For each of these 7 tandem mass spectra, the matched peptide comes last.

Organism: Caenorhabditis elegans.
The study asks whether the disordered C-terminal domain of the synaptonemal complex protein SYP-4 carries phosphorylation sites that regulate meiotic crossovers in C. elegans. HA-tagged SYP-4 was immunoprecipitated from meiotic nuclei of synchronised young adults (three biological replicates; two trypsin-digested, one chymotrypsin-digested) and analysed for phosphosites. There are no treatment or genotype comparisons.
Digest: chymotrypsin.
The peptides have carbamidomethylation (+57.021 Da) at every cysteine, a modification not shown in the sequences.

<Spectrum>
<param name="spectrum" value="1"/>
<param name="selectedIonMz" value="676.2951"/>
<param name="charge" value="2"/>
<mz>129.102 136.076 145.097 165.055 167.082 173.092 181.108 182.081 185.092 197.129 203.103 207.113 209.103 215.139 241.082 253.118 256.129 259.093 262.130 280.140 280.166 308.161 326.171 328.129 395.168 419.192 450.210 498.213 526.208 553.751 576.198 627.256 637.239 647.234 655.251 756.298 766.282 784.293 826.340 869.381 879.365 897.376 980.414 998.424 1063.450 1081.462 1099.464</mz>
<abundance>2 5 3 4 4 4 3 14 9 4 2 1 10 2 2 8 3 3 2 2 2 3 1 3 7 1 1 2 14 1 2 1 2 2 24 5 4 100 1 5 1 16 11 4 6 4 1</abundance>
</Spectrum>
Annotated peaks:
136.076 Y immonium
145.097 internal TA-28
173.092 internal TA
181.108 a2
182.081 y1
185.092 internal TT-18
197.129 internal IT-18
203.103 internal TT
209.103 b2
215.139 internal IT
241.082 internal EE-18
253.118 y2
259.093 internal EE
262.130 b3-18
280.140 b3
328.129 b6^2
395.168 b4
498.213 a5
526.208 b5
627.256 a6
637.239 b6-18
655.251 b6
756.298 a7
766.282 b7-18
784.293 b7
869.381 a8
879.365 b8-18
897.376 b8
980.414 b9-18
998.424 b9
1081.462 b10-18
1099.464 b10
Peptide candidates:
1. HAADMEEITTAY, confident, 99%
Error: -0.4 ppm | Matched intensity: 89% | Protein's organism: Caenorhabditis elegans | Observed mass: 1350.576 Da

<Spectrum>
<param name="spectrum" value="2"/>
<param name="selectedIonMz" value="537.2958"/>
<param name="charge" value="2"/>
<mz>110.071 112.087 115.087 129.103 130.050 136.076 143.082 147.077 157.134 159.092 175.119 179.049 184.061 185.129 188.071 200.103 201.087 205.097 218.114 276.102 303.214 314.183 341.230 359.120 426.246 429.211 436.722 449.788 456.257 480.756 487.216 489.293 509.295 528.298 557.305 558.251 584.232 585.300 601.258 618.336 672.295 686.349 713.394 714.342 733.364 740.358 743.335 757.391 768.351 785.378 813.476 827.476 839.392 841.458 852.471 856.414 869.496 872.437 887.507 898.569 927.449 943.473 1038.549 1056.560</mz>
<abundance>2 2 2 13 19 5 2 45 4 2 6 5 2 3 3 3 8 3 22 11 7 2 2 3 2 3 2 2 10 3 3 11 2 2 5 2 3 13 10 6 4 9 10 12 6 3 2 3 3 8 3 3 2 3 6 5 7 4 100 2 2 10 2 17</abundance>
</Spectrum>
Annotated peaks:
112.087 R-17 immonium
157.134 a2
159.092 W immonium
185.129 b2
205.097 y1
341.230 b3
426.246 b7-18^2
436.722 y6-17^2
456.257 b4
480.756 y7^2
489.293 y3
557.305 a5
585.300 b5
618.336 y4
713.394 b6
733.364 y5
852.471 b7-17
869.496 b7
872.437 y6-17
943.473 y7-17
Peptide candidates:
1. IARDEKRW, confident, 99%
Error: -0.7 ppm | Matched intensity: 23% | Protein's organism: Caenorhabditis elegans | Observed mass: 1072.577 Da

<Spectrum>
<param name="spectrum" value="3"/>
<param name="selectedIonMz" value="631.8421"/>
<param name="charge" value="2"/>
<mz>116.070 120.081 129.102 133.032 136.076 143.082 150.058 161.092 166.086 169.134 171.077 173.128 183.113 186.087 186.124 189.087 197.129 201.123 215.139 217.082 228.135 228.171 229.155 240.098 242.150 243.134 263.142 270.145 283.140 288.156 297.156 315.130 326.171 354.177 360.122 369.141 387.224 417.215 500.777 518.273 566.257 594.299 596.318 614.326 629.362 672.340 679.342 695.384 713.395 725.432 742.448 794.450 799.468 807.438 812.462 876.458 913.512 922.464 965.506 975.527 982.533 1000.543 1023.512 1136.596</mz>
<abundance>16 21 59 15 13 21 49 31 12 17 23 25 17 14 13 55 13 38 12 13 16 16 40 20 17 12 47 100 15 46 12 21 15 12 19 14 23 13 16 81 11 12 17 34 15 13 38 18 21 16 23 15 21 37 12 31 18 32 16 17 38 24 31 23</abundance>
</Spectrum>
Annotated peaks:
150.058 y1
161.092 a2
171.077 b2-18
189.087 b2
263.142 y2
270.145 b3-18
288.156 b3
387.224 b4
500.777 b10^2
629.362 b6
742.448 b7
799.468 b8
876.458 y8
913.512 b9
975.527 y9
982.533 b10-18
1000.543 b10
Peptide candidates:
1. STVVKNLGNSLM, confident, 99%
Error: -0.3 ppm | Matched intensity: 37% | Protein's organism: Caenorhabditis elegans | Observed mass: 1261.670 Da

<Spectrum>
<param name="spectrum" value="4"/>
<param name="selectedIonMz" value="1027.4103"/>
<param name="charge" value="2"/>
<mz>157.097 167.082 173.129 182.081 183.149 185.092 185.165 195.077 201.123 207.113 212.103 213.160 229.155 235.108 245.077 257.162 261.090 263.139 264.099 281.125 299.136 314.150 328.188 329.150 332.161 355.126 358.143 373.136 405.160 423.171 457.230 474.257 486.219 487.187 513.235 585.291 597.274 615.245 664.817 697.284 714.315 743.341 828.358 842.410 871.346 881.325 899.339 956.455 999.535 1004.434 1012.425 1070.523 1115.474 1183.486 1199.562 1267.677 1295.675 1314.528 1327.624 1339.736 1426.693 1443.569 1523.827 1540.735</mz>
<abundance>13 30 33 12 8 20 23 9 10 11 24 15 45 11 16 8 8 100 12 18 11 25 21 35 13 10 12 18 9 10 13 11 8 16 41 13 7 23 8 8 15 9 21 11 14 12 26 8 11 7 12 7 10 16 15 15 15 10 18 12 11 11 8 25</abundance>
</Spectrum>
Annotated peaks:
173.129 a2
201.123 b2
263.139 y2
405.160 y3-18
423.171 y3
871.346 a8
881.325 b8-18
899.339 b8
1012.425 b9
1183.486 b11
1314.528 b12
1443.569 b13
Peptide candidates:
1. TVDDDTDHLGNMESTCPF, probable, 90%
Error: +1.0 ppm | Matched intensity: 25% | Protein's organism: Caenorhabditis elegans | Observed mass: 2052.806 Da

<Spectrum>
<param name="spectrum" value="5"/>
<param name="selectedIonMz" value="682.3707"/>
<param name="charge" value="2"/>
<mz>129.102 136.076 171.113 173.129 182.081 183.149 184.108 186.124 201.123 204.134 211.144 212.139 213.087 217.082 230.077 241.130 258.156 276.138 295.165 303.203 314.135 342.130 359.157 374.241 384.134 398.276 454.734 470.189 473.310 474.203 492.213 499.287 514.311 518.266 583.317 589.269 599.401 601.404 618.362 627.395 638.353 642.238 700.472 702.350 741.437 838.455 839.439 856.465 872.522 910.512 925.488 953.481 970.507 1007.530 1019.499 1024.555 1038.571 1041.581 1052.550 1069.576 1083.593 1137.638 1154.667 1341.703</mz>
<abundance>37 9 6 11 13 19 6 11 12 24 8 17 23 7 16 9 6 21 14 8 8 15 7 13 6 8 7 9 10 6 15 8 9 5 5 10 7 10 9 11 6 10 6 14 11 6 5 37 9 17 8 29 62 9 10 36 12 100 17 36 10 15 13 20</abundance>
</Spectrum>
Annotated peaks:
136.076 Y immonium
182.081 y1
241.130 b2-17
258.156 b2
295.165 y2
514.311 b4
583.317 b10-17^2
599.401 a5
627.395 b5
741.437 b6
838.455 b7-18
839.439 b7-17
856.465 b7
953.481 b8-17
970.507 b8
1041.581 a9
1052.550 b9-17
1069.576 b9
Peptide candidates:
1. TRKQINDNVLY, confident, 99%
Error: +0.9 ppm | Matched intensity: 41% | Protein's organism: Caenorhabditis elegans | Observed mass: 1362.727 Da

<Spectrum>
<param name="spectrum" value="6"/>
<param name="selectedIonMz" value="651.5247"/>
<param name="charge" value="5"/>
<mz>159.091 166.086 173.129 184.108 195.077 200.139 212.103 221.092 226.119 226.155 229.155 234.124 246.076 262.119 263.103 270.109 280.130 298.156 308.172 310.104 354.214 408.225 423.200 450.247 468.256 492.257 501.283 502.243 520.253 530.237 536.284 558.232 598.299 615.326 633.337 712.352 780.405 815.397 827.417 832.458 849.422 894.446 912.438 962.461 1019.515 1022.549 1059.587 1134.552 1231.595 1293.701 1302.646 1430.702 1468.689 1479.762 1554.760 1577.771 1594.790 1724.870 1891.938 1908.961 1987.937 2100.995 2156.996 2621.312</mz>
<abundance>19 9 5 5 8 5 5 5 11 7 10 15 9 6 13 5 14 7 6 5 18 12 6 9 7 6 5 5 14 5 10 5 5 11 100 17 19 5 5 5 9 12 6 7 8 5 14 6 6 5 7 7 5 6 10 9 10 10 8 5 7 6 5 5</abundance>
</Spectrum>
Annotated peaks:
159.091 W immonium
166.086 y1
184.108 a2
195.077 b2-17
200.139 internal AK
212.103 b2
226.119 internal PGA
226.155 internal PK
262.119 y2-18
263.103 y2-17
270.109 internal PDG
280.130 y2
308.172 internal GIH
310.104 b3-17
354.214 internal PGAK
408.225 y3
423.200 internal DGIH
468.256 internal PGAKN
492.257 internal HPKE
520.253 internal PDGIH
536.284 y5
633.337 y6
712.352 internal PKELED
780.405 y7
894.446 y8
1022.549 y9
1293.701 y12
1479.762 y14
1577.771 y15-17
1594.790 y15
1891.938 y17-17
1908.961 y17
Peptide candidates:
1. NPDGIHPKELEDWKDAN[Deamidated]GTIKNFPGAKNF, probable, 85%
Error: +1.0 ppm | Matched intensity: 63% | Protein's organism: Caenorhabditis elegans | Observed mass: 3252.587 Da

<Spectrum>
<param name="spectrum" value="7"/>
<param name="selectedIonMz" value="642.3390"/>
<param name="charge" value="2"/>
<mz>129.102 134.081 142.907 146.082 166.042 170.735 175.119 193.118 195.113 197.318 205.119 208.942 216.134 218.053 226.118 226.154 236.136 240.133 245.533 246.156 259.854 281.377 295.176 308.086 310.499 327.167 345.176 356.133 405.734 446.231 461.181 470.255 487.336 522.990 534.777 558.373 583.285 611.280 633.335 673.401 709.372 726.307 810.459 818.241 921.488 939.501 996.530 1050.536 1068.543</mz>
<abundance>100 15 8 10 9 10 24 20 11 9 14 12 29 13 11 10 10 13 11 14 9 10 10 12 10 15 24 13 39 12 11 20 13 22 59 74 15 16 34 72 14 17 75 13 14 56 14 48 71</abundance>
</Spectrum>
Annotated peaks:
175.119 y1
216.134 b2
246.156 y2
327.167 b3-18
345.176 b3
405.734 y7^2
470.255 y8^2
487.336 y4
534.777 y9^2
558.373 y5
583.285 a5
611.280 b5
633.335 precursor-18^2
673.401 y6
726.307 b6
810.459 y7
921.488 y8-18
939.501 y8
1050.536 y9-18
1068.543 y9
Peptide candidates:
1. SKEEHDAKIAR, confident, 99%
Error: +0.4 ppm | Matched intensity: 63% | Protein's organism: Caenorhabditis elegans | Observed mass: 1282.663 Da